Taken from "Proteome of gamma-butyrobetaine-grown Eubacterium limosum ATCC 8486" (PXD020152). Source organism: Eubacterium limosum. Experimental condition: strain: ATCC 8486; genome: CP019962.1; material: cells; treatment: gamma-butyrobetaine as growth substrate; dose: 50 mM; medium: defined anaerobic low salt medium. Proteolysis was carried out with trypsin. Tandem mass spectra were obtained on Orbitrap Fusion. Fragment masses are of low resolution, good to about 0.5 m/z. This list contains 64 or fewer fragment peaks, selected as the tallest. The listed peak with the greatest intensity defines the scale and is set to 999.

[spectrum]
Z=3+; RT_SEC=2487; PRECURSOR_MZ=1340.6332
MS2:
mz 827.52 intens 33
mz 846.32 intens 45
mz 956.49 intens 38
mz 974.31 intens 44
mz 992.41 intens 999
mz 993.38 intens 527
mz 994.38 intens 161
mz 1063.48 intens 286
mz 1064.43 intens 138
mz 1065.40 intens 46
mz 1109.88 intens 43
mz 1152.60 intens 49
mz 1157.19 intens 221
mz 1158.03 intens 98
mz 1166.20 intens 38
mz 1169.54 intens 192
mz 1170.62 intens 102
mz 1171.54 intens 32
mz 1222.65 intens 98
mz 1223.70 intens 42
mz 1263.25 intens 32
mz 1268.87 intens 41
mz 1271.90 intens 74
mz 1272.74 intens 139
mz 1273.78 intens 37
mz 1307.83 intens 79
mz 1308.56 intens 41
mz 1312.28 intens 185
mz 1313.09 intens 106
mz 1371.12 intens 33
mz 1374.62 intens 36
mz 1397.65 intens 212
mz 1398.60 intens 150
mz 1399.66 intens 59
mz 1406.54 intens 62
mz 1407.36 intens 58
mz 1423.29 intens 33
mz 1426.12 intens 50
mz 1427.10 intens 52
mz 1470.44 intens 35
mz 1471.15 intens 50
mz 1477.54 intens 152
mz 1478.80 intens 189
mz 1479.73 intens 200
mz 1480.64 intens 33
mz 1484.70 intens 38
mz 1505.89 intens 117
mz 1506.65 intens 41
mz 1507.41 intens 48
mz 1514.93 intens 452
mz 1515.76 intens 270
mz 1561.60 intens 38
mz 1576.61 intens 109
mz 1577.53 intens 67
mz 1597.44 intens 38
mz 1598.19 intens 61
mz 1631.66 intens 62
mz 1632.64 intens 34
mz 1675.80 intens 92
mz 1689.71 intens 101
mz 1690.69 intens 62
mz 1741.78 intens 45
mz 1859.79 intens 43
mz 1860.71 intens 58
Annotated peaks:
992.41	y9+
1063.48	y10+ +A
1406.54	y13+ +DDL
1477.54	y14+ +A
1576.61	y15+ +V
1689.71	y16+ +I
1312.28	y24++
1426.12	y26++ +DI
827.52	b8+
956.49	b9+ +E
1169.54	b11+ +NV
1397.65	b13+ +DI
1484.70	b14+ +S
1166.20	b21++
1222.65	b22++ +I
1514.93	b28++
974.31	y9-H2O+
1152.60	b11-NH3+
1157.19	b21-H2O++
1505.89	b28-H2O++
993.38	y9+ M+1
1064.43	y10+ M+1
1170.62	b11+ M+1
1398.60	b13+ M+1
1407.36	y13+ M+1
1577.53	y15+ M+1
1690.69	y16+ M+1
Candidate sequences:
* VLNNVMGVENVDISC(+57.02)LDEDTIIVADDLAPSDTAQMDK, probability 90%
Modifications: carbamidomethylation on C15
Calculated mass: 4018.8697 Da
Error: +2.0 ppm
Explained intensity: 64%
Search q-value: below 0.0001
Precursor neutral mass: 4018.878 Da
Residues the ladder does not order: V1-V8, N10-V11, D12-I13, C15-I21, D25-L27, P29-K37